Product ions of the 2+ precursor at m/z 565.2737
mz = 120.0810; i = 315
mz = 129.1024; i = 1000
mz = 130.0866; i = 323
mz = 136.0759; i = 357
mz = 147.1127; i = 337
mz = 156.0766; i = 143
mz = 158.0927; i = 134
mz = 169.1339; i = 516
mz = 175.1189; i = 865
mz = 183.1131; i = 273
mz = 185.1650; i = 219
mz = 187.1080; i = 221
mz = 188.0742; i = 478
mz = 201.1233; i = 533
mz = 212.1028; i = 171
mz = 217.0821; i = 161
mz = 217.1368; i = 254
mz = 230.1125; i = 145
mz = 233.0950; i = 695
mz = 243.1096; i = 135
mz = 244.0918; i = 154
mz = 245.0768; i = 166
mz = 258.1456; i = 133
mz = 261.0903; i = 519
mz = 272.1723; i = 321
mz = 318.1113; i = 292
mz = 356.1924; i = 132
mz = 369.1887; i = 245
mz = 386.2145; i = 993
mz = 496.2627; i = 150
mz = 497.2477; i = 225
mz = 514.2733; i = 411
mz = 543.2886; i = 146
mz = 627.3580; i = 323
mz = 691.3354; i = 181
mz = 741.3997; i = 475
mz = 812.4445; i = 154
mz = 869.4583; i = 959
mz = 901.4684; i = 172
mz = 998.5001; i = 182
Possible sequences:
* MEGANIQPNR [0.99]
Monoisotopic mass: 1128.5346 Da | Cleavages seen: 8 of 9 | Species: Mus musculus
Peak annotations: 175.1189 y1 +R; 386.2145 y3 +PN; 514.2733 y4 +Q; 627.3580 y5 +I; 741.3997 y6 +N; 812.4445 y7 +A; 869.4583 y8 +G; 998.5001 y9 +E; 261.0903 b2 +ME; 318.1113 b3 +G; 158.0927 y1-NH3; 369.1887 y3-NH3; 496.2627 y4-H2O; 497.2477 y4-NH3; 233.0950 a2; 212.1028 int. PN; 243.1096 int. GAN; 356.1924 int. NIQ

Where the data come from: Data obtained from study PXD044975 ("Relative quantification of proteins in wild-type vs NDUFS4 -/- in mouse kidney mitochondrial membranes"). The origin of the sample is Mus musculus. Digest: trypsin. How were the spectra acquired? On Q Exactive HF, using HCD.